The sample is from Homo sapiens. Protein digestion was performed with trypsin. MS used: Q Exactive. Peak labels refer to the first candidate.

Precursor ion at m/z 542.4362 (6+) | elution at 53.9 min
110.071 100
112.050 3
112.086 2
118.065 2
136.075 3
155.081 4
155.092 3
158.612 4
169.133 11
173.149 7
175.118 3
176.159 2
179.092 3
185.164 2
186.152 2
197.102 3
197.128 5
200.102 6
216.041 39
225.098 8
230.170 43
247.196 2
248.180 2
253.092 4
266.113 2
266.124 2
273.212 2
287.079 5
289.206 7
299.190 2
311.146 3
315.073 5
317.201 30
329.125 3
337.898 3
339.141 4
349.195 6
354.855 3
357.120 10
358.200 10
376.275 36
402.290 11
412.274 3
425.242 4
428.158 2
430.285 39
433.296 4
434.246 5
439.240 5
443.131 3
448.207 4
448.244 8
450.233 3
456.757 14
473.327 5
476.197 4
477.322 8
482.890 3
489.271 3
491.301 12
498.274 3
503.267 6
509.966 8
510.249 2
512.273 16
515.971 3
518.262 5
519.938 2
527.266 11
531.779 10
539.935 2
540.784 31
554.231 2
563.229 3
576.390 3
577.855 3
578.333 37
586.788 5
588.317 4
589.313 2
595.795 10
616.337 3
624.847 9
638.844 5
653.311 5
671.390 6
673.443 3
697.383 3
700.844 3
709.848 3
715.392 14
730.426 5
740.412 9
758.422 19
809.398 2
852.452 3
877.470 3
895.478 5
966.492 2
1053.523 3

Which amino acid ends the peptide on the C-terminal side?
The residue is lysine (K).

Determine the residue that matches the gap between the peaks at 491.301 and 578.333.
The gap equals 87.032 and corresponds to serine (S), which has a residue mass of 87.032.

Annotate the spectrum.
110.07 = imm(H), 136.08 = imm(Y), 155.08 = GP internal, 169.13 = PV-CO internal, 197.10 = SH-CO internal, 197.13 = PV internal, 200.10 = AQ internal, 216.04 = imm(Y(ph)), 225.10 = SH internal, 230.17 = tag ion, 253.09 = DH internal, 266.12 = HQ internal, 287.08 = Y(+79.97)A-CO internal, 289.21 = a(1), 315.07 = Y(+79.97)A internal, 317.20 = b(1), 329.13 = IY(+79.97)-CO internal, 339.14 = HSGG internal, 349.20 = y(4)-H2O^2+, 357.12 = IY(+79.97) internal, 358.20 = y(4)^2+, 376.28 = y(1), 402.29 = a(2), 412.27 = b(2)-H2O, 428.16 = IY(+79.97)A internal, 430.29 = b(2), 439.24 = b(7)-H2O^2+, 443.13 = Y(+79.97)AQ internal, 448.24 = b(7)^2+, 491.30 = y(2), 503.27 = b(8)-H2O^2+, 512.27 = b(8)^2+, 518.26 = y(8)-H2O^2+, 527.27 = y(8)^2+, 531.78 = b(9)-H2O^2+, 539.94 = y(13)^3+, 540.78 = b(9)^2+, 578.33 = y(3), 586.79 = y(9)-H2O^2+, 589.31 = b(10)^2+, 595.80 = y(9)^2+, 638.84 = b(11)^2+, 653.31 = y(10)^2+, 671.39 = b(5), 697.38 = y(4)-H2O, 700.84 = y(11)-H2O^2+, 709.85 = y(11)^2+, 715.39 = y(4), 730.43 = a(6), 740.41 = b(6)-H2O, 758.42 = b(6), 809.40 = y(13)^2+, 852.45 = y(5), 877.47 = b(7)-H2O, 895.48 = b(7), 966.49 = y(7), 1053.52 = y(8)

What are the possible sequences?
  (+229.16)-SLPSGSHQGPVIY(+79.97)AQLDHSGGHHSDK(+229.16) (very strong, 99%)

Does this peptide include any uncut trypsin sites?
Zero missed sites.

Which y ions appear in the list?
y1, y2, y3, y4, y5, y7, y8, y9, y10, y11 and y13.

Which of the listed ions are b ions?
b1, b2, b5, b6, b7, b8, b9, b10 and b11.